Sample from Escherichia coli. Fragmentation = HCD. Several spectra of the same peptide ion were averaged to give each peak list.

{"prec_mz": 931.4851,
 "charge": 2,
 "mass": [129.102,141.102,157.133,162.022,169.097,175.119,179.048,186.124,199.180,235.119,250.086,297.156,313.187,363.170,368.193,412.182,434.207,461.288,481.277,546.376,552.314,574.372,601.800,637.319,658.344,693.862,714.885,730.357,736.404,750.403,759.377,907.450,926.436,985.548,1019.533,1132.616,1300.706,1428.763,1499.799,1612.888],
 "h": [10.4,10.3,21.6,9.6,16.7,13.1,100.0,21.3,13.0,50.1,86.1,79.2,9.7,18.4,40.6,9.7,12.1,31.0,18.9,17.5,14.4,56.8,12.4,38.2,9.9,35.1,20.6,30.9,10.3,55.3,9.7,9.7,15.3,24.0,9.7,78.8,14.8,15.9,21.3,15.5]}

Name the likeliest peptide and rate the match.
LLPHIPADQFPAQALAC[Carbamidomethyl] (99%)

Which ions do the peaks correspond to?
- int(PA-28), 141.102
- int(PA), 169.097
- y1, 179.048
- a2, 199.180
- int(PH), 235.119
- y2, 250.086
- int(PAQ), 297.156
- int(QAL), 313.187
- y3, 363.170
- int(PAQA), 368.193
- int(PADQ), 412.182
- y4, 434.207
- b4, 461.288
- int(PAQAL), 481.277
- a5, 546.376
- int(PAQALA), 552.314
- b5, 574.372
- b13^2, 714.885
- y7, 730.357
- b14^2, 750.403
- b9, 985.548
- b10, 1132.616
- b12, 1300.706
- b13, 1428.763
- b14, 1499.799
- b15, 1612.888

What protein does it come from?
Tryptophanase (tnaA, P0A853), residues 367 to 383.

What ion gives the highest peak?
Peak at m/z 179.048, assigned y1: the last residue (C), charge 1+.

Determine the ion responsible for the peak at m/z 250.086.
The peak at m/z 250.086 is the ion y2, which here means the last 2 residues (AC), charge 1+.

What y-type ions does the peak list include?
y1, y2, y3, y4 and y7.